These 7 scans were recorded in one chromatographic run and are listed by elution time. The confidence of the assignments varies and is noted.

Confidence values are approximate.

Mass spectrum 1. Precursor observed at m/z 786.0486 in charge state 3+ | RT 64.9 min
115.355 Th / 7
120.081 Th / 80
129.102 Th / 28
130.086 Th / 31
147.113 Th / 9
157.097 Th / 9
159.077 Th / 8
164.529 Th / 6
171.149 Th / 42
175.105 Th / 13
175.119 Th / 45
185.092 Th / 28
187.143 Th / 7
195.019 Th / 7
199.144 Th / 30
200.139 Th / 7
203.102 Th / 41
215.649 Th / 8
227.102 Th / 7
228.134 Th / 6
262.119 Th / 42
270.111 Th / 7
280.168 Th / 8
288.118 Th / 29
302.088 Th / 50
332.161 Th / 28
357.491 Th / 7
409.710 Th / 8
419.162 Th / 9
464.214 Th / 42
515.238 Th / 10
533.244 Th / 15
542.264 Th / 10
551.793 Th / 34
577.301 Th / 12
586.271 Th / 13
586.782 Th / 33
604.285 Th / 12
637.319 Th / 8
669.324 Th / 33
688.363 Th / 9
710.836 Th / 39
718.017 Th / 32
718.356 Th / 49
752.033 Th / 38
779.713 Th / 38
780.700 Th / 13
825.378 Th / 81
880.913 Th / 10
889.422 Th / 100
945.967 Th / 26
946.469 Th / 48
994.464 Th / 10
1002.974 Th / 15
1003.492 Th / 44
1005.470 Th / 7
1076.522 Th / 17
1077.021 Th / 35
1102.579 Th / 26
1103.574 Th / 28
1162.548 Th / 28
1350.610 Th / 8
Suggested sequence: TTFNIKNDFTPEEEEEVRR via the M+2 peak
P(correct): 99%
Taxon: Arabidopsis thaliana; Residues whose order the peaks leave open: N7-D8, F9-T10, P11-E12, V17-R18
Fragment assignments: 889.422 (y14++), 825.378 (y13++), 120.081 (imm F), 718.356 (y17+++ M+1), 946.469 (y7), 175.119 (y1), 262.119 (internal FN), 464.214 (b4), 203.102 (b2), 710.836 (y11++), 779.713 (p-NH3+++), 1077.021 (y17++ M+1), 586.782 (y9++), 718.017 (y17+++), 332.161 (b3-H2O), 185.092 (b2-H2O), 945.967 (y15++), 1076.522 (y17++), 1002.974 (y16++), 175.105 (a2), 577.301 (b5), 880.913 (y14-NH3++), 994.464 (y16-NH3++), 688.363 (y5), 215.649 (y3++), 280.168 (y4++), 200.139 (internal NI-CO), 227.102 (internal PE), 228.134 (internal NI)

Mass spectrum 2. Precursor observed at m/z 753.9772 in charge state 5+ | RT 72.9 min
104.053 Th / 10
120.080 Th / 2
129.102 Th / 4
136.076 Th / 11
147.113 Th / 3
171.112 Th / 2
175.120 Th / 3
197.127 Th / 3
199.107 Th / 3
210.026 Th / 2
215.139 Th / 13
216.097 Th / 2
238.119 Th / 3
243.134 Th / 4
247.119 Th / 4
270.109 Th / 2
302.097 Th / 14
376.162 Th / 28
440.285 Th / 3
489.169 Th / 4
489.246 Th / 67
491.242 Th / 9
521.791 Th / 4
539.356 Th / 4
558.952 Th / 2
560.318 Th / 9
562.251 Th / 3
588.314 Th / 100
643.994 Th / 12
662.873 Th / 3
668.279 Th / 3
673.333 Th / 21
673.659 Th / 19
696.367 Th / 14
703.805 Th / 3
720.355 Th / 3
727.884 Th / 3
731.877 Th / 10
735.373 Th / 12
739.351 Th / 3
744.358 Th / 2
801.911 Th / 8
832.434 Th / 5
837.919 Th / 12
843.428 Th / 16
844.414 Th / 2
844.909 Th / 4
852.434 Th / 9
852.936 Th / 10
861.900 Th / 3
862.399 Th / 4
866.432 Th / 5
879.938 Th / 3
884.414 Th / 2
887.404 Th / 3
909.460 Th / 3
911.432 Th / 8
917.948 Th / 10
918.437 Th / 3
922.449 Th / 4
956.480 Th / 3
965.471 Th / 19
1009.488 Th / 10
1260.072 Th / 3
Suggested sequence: RLITDNKAEPSVYDTMPTGPDAPPEHVILDENTK via the M+2 peak
P(correct): 90%
Residues whose order the peaks leave open: R1-V12, Y13-D14, P17-T18, P20-D21, P23-V27, I28-D30, E31-T33
Fragment assignments: 965.471 (y18++), 843.428 (b15-H2O++), 696.367 (y12++), 837.919 (y15++), 643.994 (y18+++), 136.076 (imm Y), 852.936 (b15++ M+1), 104.053 (imm M), 731.877 (y13++), 917.948 (b16++), 491.242 (y4), 852.434 (b15++), 801.911 (b14++), 832.434 (y7), 866.432 (y16++), 129.102 (y1-H2O), 562.251 (internal PSVYD), 147.113 (y1), 662.873 (b12++), 956.480 (y18-H2O++), 270.109 (internal GPD), 558.952 (y15+++)

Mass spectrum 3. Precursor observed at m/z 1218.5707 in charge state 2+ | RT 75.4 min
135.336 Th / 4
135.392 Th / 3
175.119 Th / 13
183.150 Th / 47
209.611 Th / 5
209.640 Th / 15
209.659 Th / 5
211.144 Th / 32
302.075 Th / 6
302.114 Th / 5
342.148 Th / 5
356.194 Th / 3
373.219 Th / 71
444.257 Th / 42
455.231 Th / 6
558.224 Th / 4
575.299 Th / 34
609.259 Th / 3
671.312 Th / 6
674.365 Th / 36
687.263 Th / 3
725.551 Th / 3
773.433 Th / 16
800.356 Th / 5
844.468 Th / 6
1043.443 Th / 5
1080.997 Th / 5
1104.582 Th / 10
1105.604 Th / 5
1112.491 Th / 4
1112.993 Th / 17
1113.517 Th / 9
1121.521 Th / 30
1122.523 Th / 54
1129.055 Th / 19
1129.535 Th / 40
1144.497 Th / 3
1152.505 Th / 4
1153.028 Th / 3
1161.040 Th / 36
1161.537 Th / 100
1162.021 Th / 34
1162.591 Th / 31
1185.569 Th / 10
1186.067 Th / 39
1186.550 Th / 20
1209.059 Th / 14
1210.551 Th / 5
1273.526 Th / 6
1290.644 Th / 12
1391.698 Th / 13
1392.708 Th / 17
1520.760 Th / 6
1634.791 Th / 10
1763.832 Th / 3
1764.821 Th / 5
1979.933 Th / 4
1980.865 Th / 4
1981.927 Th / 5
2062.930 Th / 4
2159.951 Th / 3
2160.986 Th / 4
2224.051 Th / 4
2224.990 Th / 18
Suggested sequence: LPPM(ox)SEENETEGPYAVVMAPTR via the M+2 peak
P(correct): 99%
Residues whose order the peaks leave open: P3-M4, S5-E6, P13-Y14, P20-T21
Fragment assignments: 1161.537 (y21++ M+1), 373.219 (y3), 183.150 (a2), 444.257 (y4), 1186.067 (p-CH4SO++ M+1), 1161.040 (y21++), 674.365 (y6), 575.299 (y5), 211.144 (b2), 1392.708 (y13 M+1), 1112.993 (y20++ M+1), 773.433 (y7), 1209.059 (p-NH3++), 1391.698 (y13), 175.119 (y1), 1290.644 (y12), 1104.582 (y10), 1185.569 (p-CH4SO++), 1634.791 (y15), 671.312 (b6), 1520.760 (y14), 455.231 (b4), 1273.526 (b11), 844.468 (y8), 1764.821 (y16 M+1), 1043.443 (b9), 800.356 (b7), 342.148 (internal PPM(ox)), 1152.505 (y21-NH3++), 1112.491 (y20++), 2062.930 (y19-CH4SO), 558.224 (internal PPM(ox)SE), 1979.933 (y18), 1763.832 (y16), 356.194 (y3-NH3), 1144.497 (b10), 687.263 (internal PPM(ox)SEE)

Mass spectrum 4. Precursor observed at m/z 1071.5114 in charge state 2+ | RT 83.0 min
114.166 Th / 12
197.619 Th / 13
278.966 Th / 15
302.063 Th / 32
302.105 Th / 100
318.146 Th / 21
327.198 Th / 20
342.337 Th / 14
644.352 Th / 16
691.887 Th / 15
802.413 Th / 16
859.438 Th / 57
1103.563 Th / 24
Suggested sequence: GM(ox)IVDDEYVLMGSANINQR via the M+1 peak
P(correct): 90%
Residues whose order the peaks leave open: G1-I3, V4-V9, L10-M11, S13-A14, N15-R19
Fragment assignments: 859.438 (y8), 1103.563 (y10), 318.146 (b3), 802.413 (y7), 644.352 (y5)

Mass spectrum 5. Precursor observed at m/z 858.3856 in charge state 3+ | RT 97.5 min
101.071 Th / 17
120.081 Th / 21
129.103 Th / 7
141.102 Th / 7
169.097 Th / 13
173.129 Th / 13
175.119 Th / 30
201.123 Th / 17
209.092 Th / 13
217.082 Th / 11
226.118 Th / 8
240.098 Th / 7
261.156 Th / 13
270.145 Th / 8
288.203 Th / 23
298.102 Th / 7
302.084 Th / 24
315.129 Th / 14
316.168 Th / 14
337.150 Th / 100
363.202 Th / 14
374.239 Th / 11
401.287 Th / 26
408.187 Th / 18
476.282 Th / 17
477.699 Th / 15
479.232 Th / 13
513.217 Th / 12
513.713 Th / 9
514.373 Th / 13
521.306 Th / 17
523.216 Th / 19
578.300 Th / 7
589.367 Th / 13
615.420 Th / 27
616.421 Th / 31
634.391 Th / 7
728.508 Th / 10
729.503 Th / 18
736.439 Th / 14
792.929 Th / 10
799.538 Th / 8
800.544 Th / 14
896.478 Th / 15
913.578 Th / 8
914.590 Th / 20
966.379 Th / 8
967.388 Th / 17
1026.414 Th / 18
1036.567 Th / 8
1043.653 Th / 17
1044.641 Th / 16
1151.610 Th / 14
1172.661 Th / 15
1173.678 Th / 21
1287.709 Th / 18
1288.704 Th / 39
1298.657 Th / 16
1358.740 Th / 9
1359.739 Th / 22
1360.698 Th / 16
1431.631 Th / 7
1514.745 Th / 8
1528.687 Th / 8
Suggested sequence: QQAMDHFNAPASDDFC(cam)FLLSTR via the M+2 peak
P(correct): 85%
Could also be: other 15%
Residues whose order the peaks leave open: Q1-A9, A11-F15, S20-T21
Fragment assignments: 175.119 (y1), 120.081 (imm F), 1026.414 (b9-NH3), 476.282 (y4), 101.071 (a1), 896.478 (y7), 477.699 (b8-H2O++), 363.202 (y3), 736.439 (y6), 589.367 (y5), 513.217 (b9-H2O++), 513.713 (b9-NH3++), 1528.687 (y13), 240.098 (b2-NH3), 1431.631 (y12)

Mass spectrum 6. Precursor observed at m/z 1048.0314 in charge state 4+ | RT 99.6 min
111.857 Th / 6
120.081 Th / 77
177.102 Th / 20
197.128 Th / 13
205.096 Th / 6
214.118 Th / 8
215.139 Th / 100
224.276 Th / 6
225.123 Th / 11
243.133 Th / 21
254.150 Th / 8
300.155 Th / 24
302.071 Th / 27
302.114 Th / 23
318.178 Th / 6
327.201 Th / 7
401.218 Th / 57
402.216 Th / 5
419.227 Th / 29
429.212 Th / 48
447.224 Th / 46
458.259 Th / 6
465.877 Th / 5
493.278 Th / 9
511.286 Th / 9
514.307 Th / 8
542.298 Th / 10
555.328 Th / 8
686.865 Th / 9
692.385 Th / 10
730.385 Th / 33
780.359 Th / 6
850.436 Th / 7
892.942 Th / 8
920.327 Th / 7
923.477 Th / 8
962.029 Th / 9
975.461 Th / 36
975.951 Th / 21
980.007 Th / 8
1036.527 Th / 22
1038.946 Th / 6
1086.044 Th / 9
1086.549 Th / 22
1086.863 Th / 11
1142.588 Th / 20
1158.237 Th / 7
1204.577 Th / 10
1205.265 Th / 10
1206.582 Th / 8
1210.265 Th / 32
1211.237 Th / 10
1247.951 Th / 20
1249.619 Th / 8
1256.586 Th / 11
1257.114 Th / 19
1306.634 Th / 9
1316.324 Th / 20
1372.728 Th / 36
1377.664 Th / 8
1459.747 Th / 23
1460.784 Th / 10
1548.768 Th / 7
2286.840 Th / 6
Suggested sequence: EIGFISADVGLDADKC(cam)NVLVNIEQQSPDIAQGVHGHLTK via the M+1 peak
P(correct): 80%
Could also be: EIGFISADVGLDADKC(cam)N(deam)VLVNIEQQSPDIAQGVHGHLTK 5%
The 1 Da shift has two readings: isotope or deamidation.
Taxon: Arabidopsis thaliana
Fragment assignments (first sequence): 215.139 (a2), 120.081 (imm F), 429.212 (b4-H2O), 447.224 (b4), 1372.728 (y13), 730.385 (y14++), 1210.265 (y34+++), 419.227 (a4), 300.155 (b3), 1459.747 (y14), 1086.549 (y20++ M+1), 1036.527 (y19++), 243.133 (b2), 1142.588 (y21++), 177.102 (internal GF-CO), 1247.951 (y35+++), 225.123 (b2-H2O), 692.385 (y6), 542.298 (b5-H2O), 1086.044 (y20++), 686.865 (y13++), 214.118 (internal NV), 555.328 (y5), 327.201 (internal NVL), 205.096 (internal GF), 318.178 (internal IGF)

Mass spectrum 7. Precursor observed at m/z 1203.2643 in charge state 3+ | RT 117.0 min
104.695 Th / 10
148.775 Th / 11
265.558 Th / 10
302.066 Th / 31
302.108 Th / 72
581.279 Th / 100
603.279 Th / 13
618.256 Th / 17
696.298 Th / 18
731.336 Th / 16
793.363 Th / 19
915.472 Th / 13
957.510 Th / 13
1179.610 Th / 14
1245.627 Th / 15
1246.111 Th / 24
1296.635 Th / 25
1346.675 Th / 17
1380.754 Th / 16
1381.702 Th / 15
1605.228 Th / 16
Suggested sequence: QDTC(cam)LILAVTPAN(deam)TDLANSDALQIASIVDPDGHR via the M+2 peak
P(correct): 40%
Could also be: QDTC(cam)LILAVTPANTDLAN(deam)SDALQIASIVDPDGHR via the M+2 peak 40%; QDTC(cam)LILAVTPANTDLANSDALQ(deam)IASIVDPDGHR via the M+2 peak 10%
Fragment assignments (first sequence): 581.279 (y5), 1296.635 (y25++), 1246.111 (y24++), 696.298 (y6), 618.256 (b5), 731.336 (b6), 1381.702 (y27++), 1179.610 (y11), 915.472 (b8)

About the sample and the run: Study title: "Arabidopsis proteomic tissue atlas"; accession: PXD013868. Organism(s): Arabidopsis thaliana. Experimental condition: strain: Columbia-0; genotype: wild type. Proteins were digested with trypsin. These are HCD spectra acquired on Q Exactive HF.